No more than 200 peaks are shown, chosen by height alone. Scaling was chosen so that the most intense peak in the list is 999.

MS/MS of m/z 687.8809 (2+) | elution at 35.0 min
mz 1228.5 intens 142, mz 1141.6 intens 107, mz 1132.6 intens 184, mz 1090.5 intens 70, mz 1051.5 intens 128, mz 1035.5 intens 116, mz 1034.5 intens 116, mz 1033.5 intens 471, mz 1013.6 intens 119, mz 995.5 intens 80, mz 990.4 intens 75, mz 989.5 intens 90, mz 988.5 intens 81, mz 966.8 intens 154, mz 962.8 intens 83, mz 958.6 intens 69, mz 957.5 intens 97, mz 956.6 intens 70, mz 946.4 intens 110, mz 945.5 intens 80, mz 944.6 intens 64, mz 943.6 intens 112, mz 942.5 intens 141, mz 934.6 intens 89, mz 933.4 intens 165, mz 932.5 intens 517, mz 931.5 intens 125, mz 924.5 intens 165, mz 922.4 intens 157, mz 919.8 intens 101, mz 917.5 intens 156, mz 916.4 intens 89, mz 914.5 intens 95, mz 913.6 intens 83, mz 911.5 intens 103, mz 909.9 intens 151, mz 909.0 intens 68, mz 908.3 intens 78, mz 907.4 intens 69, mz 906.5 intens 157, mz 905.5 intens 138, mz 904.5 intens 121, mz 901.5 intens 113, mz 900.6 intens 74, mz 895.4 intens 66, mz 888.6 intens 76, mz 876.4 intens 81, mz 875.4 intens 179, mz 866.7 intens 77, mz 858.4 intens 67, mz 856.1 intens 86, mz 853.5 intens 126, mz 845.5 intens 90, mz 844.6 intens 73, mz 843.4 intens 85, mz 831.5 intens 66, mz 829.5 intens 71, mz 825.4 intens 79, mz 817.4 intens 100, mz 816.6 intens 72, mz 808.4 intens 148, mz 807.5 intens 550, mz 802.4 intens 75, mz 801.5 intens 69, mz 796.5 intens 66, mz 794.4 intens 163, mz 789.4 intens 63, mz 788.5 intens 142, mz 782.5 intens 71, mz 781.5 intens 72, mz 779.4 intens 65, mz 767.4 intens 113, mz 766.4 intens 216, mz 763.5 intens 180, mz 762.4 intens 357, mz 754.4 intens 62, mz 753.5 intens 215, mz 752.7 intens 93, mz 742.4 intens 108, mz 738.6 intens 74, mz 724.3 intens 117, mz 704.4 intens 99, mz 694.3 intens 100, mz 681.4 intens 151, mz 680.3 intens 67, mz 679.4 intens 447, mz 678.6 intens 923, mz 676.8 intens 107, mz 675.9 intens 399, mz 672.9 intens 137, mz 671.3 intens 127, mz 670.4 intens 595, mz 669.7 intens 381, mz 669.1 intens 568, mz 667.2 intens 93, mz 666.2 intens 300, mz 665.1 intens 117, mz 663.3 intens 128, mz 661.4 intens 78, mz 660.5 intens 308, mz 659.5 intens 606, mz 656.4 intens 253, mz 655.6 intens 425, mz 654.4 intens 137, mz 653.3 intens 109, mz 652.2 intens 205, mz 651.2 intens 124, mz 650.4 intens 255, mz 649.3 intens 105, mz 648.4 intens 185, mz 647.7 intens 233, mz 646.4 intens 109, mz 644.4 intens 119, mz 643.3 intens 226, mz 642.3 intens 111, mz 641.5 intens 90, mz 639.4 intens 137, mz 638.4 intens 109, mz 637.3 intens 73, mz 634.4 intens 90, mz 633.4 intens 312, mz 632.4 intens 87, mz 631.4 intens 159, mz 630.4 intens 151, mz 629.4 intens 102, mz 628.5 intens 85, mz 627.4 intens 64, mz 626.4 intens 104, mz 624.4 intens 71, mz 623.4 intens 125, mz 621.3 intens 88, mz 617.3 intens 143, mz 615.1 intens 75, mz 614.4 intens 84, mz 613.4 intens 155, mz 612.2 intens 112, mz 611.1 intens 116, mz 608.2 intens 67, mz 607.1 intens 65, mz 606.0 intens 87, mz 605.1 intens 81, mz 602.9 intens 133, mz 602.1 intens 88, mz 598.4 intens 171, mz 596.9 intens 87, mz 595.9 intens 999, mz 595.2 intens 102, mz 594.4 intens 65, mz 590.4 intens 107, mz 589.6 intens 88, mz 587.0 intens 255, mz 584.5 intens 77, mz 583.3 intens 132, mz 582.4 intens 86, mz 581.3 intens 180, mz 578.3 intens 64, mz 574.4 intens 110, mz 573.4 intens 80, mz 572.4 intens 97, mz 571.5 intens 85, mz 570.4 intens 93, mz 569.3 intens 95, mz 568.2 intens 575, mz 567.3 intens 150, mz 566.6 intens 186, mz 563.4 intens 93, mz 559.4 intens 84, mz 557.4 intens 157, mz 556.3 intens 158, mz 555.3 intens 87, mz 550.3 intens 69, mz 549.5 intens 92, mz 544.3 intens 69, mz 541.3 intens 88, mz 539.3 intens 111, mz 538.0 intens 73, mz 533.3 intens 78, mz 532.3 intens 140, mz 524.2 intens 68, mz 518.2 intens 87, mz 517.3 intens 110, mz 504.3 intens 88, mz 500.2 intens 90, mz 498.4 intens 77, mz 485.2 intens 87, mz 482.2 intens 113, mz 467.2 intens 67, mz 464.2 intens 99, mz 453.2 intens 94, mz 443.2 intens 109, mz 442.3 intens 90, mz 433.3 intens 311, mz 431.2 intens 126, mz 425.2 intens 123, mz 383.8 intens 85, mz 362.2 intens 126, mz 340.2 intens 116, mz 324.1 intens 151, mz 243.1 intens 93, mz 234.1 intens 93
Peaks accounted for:
234.1 y2
243.1 b2
324.1 b3-H2O
362.2 y3
433.3 y4
443.2 b4
482.2 b5-H2O
500.2 b5
532.3 y5
613.4 b6
633.4 y6
634.4 y6 13C
678.6 parent-H2O^2
724.3 b7-H2O
742.4 b7
762.4 y7
763.5 y7 13C
825.4 b8-H2O
843.4 b8
858.4 y8-NH3
875.4 y8
876.4 y8 13C
932.5 y9
933.4 y9 13C
942.5 b9
995.5 b10-H2O
1013.6 b10
1033.5 y10
1034.5 y10 13C
1132.6 y11
1141.6 b11
Proposed sequence: LEVTGLETVAQSK (99%)
Modifications: none
Calculated mass: 1373.7402 Da
Matched intensity: 20%
Cleavages seen: 10 of 12
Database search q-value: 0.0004
Observed mass: 1373.747 Da

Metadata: The sample: run type: standard; material: synthetic tryptic peptide pool. Measured on Orbitrap Fusion ETD (CID). Fragment masses are of low resolution, good to about 0.5 m/z. The peptides are synthetic standards.